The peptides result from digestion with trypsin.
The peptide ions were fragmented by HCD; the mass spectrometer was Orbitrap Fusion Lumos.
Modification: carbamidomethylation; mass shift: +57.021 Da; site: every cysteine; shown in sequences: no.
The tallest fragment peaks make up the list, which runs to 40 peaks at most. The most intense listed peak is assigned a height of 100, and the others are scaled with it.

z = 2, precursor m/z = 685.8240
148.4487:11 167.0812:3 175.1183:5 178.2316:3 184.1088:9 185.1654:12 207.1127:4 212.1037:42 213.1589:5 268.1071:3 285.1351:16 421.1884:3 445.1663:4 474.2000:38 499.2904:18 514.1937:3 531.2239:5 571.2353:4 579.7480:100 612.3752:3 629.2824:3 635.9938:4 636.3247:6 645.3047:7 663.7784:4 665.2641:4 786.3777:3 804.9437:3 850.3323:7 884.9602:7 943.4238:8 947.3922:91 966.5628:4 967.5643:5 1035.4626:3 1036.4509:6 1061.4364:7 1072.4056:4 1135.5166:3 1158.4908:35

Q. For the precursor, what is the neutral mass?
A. Take the m/z, subtract 1.00728, multiply what remains by 2, and you get 1369.633 Da.

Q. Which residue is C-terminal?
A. Arginine (R).

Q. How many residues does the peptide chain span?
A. Its length is 12 residues.

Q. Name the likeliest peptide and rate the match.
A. LVPNPGQEDMDR (secure, 99%)

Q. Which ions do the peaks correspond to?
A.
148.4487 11 ?
167.0812 3 ?
175.1183 5 y(1)
178.2316 3 ?
184.1088 9 internal PN-CO
185.1654 12 a(2)
207.1127 4 ?
212.1037 42 internal PN
213.1589 5 b(2)
268.1071 3 ?
285.1351 16 ?
421.1884 3 y(3)
445.1663 4 ?
474.2000 38 y(8)++
499.2904 18 ?
514.1937 3 ?
531.2239 5 y(9)++
571.2353 4 y(10)-NH3++
579.7480 100 y(10)++
612.3752 3 ?
629.2824 3 y(11)++
635.9938 4 ?
636.3247 6 ?
645.3047 7 ?
663.7784 4 ?
665.2641 4 y(5)
786.3777 3 ?
804.9437 3 ?
850.3323 7 y(7)
884.9602 7 ?
943.4238 8 ?
947.3922 91 y(8)
966.5628 4 ?
967.5643 5 ?
1035.4626 3 ?
1036.4509 6 ?
1061.4364 7 y(9)
1072.4056 4 ?
1135.5166 3 ?
1158.4908 35 y(10)
Likely co-fragmented peptide: FHCVGGSVQNPEKIPPTGK (3+), giving 285.1351: b(2), 445.1663: b(3), 499.2904: y(5), 612.3752: y(6), 966.5628: y(9)